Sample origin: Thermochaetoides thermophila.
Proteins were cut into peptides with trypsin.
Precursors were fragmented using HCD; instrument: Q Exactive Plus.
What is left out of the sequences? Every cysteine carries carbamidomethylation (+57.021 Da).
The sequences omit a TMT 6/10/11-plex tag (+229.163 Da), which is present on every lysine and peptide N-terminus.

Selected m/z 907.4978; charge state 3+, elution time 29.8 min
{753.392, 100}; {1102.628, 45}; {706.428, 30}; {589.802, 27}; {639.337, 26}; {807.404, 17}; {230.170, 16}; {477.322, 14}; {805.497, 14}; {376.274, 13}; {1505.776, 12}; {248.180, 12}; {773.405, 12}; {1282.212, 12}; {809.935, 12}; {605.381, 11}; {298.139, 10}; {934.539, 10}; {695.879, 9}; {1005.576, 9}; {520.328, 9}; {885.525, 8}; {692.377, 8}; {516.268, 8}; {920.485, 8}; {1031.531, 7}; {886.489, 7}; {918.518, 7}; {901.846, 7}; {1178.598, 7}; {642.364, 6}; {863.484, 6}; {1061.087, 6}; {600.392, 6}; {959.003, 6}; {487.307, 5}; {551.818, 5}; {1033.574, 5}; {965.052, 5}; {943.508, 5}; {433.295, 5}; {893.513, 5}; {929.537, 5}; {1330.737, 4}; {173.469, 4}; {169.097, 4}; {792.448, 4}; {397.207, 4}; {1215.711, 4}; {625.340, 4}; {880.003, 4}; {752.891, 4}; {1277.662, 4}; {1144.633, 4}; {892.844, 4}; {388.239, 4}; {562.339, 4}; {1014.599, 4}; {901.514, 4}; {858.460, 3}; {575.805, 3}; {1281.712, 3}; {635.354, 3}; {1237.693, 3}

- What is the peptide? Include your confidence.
  * DRENTSVFVLDLPAEVTQTK, 99%

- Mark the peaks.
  [(169.097, "int PA"), (230.170, "cleaved tag"), (298.139, "int PAE"), (376.274, "y(1)"), (397.207, "int DLPA"), (477.322, "y(2)"), (516.268, "b(7)^2"), (551.818, "y(8)^2"), (589.802, "b(8)^2"), (605.381, "y(3)"), (639.337, "b(9)^2"), (695.879, "b(10)^2"), (706.428, "y(4)"), (753.392, "b(11)^2"), (805.497, "y(5)"), (809.935, "b(12)^2"), (858.460, "b(13)^2"), (929.537, "y(15)-H2O^2"), (934.539, "y(6)"), (1005.576, "y(7)"), (1031.531, "b(7)"), (1102.628, "y(8)"), (1178.598, "b(8)"), (1215.711, "y(9)"), (1277.662, "b(9)"), (1330.737, "y(10)"), (1505.776, "b(11)")]

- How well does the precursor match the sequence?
  Theoretical m/z 907.5005; mass error -3.0 ppm.

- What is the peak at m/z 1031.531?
  For m/z 1031.531, the assignment is b(7): the first 7 residues (DRENTSV), charge 1+.

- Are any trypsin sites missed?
  Missed cleavages: 1; C-terminal to R2.